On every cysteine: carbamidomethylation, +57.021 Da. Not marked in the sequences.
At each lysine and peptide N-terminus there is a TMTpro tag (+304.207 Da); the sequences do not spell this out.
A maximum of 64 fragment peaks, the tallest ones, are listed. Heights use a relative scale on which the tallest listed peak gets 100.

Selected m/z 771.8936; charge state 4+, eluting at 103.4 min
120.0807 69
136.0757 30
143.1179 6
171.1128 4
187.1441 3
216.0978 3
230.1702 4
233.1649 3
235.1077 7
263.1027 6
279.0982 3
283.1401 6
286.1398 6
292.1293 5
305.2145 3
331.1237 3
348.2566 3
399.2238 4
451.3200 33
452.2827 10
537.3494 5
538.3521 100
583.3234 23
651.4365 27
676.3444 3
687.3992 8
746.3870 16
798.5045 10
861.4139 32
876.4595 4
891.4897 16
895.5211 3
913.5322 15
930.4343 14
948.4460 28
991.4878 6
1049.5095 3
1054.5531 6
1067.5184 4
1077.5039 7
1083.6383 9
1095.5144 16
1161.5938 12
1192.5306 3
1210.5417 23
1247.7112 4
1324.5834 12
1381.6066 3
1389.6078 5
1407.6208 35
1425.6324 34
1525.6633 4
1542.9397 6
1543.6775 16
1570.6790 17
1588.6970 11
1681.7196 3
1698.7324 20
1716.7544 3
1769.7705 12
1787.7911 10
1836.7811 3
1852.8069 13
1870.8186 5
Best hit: FMYDSFDNTYQATIGIDFLSK
Reliability: firm, 99%
Close rivals: n/a
Formula: C130[13C]14H212N26[15N]4O42S | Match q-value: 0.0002 | Precursor neutral mass: 3083.545 Da | Residues the ladder does not order: T13-I14, G15-I16
Fragment annotation:
538.3521: y2
120.0807: immonium F
1407.6208: b9-H2O
1425.6324: b9
451.3200: y1
861.4139: b4
136.0757: immonium Y
948.4460: b5
651.4365: y3
1210.5417: b7
583.3234: b2
1698.7324: b11-H2O
1570.6790: b10-H2O
746.3870: b3
1095.5144: b6
913.5322: y5
930.4343: b5-H2O
1324.5834: b8
1769.7705: b12-H2O
1588.6970: b10
798.5045: y4
1787.7911: b12
452.2827: b1
1083.6383: y7
235.1077: int. SF
1077.5039: b6-H2O
143.1179: int. IG-CO
263.1027: int. FD
286.1398: int. GID
1870.8186: b13-H2O
292.1293: int. YQ
171.1128: int. IG
399.2238: int. IGID
1067.5184: a6
331.1237: int. DNT
216.0978: int. NT
305.2145: whole tag
279.0982: int. YD
1192.5306: b7-H2O
895.5211: y5-H2O
1716.7544: b11

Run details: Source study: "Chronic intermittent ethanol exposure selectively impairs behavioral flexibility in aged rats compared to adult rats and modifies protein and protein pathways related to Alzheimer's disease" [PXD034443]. The material is from Rattus norvegicus. Conditions of this sample: material: hippocampus; time: young adult (8 weeks old at start); tmt mix: ethanol gavage and water gavage rats; fraction: 10. The protease here was trypsin. The measurements were made on Q Exactive HF.